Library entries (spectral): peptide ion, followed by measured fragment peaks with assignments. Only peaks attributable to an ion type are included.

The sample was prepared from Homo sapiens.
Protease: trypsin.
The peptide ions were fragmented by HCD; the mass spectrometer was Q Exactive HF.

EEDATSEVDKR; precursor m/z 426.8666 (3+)
158.093 | 6 "y1-NH3+"
175.119 | 39 "y1+"
231.098 | 14 "a2+"
241.082 | 36 "b2-H2O+"
270.108 | 6 "int. DAT-H2O"
288.119 | 6 "int. DAT"
303.214 | 100 "y2+"
314.673 | 5 "y5-H2O++"
356.109 | 15 "b3-H2O+"
367.196 | 9 "y6++"
417.719 | 6 "y7++"
418.241 | 20 "y3+"
517.308 | 27 "y4+"
646.354 | 24 "y5+"
733.384 | 41 "y6+"
834.428 | 20 "y7+"
Estimated probability: 99%

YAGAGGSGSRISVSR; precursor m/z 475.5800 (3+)
129.066 | 6 "int. AG"
136.076 | 100 "imm. Y"
158.093 | 4 "y1-NH3+"
175.119 | 16 "y1+"
207.113 | 30 "a2+"
235.108 | 11 "b2+"
245.125 | 6 "y2-NH3+"
292.129 | 5 "b3+"
448.251 | 4 "y4+"
531.784 | 5 "y11++"
561.334 | 3 "y5+"
595.815 | 19 "y13++"
631.336 | 15 "y14++"
844.465 | 5 "y8-NH3+"
Estimated probability: 99%